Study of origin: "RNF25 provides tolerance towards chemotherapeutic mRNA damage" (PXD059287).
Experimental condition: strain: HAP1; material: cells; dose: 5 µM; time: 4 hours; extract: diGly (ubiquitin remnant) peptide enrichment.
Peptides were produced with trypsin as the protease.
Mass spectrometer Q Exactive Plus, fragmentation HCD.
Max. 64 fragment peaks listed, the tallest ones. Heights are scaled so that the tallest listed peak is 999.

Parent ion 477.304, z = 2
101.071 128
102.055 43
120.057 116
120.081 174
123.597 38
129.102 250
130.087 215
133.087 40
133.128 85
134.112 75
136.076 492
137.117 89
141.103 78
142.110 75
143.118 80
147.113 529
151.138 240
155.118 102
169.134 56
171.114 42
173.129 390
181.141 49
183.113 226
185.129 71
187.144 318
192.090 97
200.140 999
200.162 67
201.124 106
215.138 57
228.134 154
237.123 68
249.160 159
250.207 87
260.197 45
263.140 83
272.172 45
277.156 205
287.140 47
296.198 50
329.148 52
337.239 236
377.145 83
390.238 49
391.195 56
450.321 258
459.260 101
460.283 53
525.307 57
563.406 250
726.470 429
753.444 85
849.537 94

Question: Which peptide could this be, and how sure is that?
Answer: NLYIISVK[Label:2H(4)] (secure, 99%)

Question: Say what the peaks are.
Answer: 151.138 -> y1, 250.207 -> y2, 337.239 -> y3, 450.321 -> y4, 563.406 -> y5, 726.470 -> y6, 228.134 -> b2, 391.195 -> b3, 133.128 -> y1-H2O, 134.112 -> y1-NH3, 200.140 -> a2, 173.129 -> int(IS-CO), 183.113 -> int(IS-H2O), 201.124 -> int(IS), 249.160 -> int(LY-CO), 277.156 -> int(LY), 390.238 -> int(LYI), 136.076 -> imm. Y

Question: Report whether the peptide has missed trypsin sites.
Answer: Zero.

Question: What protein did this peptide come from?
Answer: Large ribosomal subunit protein uL14 (RPL23, P62829), residues 36 to 43.

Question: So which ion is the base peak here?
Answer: What appears at m/z 200.140 is a2, namely the first 2 residues (NL), charge 1+, minus CO.

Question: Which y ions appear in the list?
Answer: y1, y2, y3, y4, y5 and y6.